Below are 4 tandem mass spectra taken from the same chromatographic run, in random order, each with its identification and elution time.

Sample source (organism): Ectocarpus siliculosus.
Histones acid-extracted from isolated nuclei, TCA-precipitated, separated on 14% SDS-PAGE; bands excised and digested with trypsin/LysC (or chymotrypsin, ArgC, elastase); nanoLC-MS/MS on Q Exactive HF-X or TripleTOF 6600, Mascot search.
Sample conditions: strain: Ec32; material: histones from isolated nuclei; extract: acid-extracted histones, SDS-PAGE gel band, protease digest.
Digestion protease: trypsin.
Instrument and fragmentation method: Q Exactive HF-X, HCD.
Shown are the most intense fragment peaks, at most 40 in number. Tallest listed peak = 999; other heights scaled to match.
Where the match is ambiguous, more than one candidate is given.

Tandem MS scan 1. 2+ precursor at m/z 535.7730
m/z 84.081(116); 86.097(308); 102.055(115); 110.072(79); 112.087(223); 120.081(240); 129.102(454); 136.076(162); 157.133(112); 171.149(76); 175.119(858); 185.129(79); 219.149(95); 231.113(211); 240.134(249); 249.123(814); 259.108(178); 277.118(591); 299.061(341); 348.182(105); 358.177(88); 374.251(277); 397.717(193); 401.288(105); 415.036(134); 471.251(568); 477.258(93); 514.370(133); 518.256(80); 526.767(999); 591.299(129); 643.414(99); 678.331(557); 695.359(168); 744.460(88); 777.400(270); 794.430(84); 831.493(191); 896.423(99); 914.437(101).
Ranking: {"EFVSNYRR": "confident, 98%"}
Interpreted peaks: 526.767 = parent-H2O++, 175.119 = y1, 249.123 = a2, 277.118 = b2, 471.251 = y7++, 678.331 = y5-NH3, 777.400 = y6-NH3, 120.081 = imm F, 112.087 = imm R-NH3, 397.717 = y6++, 259.108 = b2-H2O, 695.359 = y5, 136.076 = imm Y, 591.299 = y4-NH3, 102.055 = a1, 348.182 = y5++, 896.423 = b7, 477.258 = y3-NH3, 358.177 = b3-H2O, 794.430 = y6
RT (min): 46.5

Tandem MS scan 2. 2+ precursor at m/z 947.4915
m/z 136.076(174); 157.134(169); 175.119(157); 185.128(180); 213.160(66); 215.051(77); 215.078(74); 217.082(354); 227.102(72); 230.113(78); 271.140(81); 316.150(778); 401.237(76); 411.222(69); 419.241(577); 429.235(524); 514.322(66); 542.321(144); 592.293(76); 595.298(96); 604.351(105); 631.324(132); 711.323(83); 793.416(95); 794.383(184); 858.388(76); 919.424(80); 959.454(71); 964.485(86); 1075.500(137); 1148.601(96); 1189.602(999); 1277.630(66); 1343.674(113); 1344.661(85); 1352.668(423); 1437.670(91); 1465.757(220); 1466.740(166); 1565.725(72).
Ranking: {"SEVIIYPQAVYPDPFR": "confident, 99%"}
Interpreted peaks: 1189.602 = y10, 316.150 = b3, 419.241 = y3, 429.235 = b4, 1352.668 = y11, 217.082 = b2, 1465.757 = y12, 794.383 = y6, 136.076 = imm Y, 175.119 = y1, 542.321 = b5, 631.324 = y5, 595.298 = y10++, 964.485 = y8, 401.237 = a4, 411.222 = b4-H2O, 213.160 = int VI, 514.322 = a5
RT (min): 84.6

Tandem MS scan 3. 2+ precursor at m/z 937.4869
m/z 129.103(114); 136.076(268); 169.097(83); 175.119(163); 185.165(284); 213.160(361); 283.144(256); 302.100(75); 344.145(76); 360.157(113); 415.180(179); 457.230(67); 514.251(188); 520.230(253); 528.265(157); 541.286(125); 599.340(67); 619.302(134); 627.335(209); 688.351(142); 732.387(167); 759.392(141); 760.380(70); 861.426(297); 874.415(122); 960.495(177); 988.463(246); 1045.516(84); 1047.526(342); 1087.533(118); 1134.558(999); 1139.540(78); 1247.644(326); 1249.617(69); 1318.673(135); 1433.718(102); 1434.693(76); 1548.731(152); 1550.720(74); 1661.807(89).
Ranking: {"VLLDDAISSVELVNCQR": "confident, 99%"}
Interpreted peaks: 1134.558 = y10, 213.160 = b2, 1047.526 = y9, 1247.644 = y11, 861.426 = y7, 185.165 = a2, 520.230 = y4, 627.335 = b6, 415.180 = int LDDA, 960.495 = y8, 732.387 = y6, 175.119 = y1, 1548.731 = y14, 1318.673 = y12, 619.302 = y5, 1433.718 = y13, 1661.807 = y15, 344.145 = int LDD, 302.100 = int DDA, 599.340 = a6, 457.230 = int LLDD
RT (min): 85.2

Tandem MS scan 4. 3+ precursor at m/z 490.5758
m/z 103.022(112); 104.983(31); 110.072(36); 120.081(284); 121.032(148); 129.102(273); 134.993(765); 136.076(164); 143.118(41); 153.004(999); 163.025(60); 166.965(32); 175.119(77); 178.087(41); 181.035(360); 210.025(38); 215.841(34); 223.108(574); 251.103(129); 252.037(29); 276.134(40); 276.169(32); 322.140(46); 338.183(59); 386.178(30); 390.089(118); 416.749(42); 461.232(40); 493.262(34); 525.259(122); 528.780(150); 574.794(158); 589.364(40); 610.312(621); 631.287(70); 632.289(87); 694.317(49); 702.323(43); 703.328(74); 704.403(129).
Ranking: {"SYAVQARPSGDRY": "confident, 99%"}
Interpreted peaks: 610.312 = y11++, 223.108 = a2, 136.076 = imm Y, 574.794 = y10++, 251.103 = b2, 525.259 = y9++, 338.183 = y2, 694.317 = y6, 322.140 = b3, 461.232 = y8++
RT (min): 29.1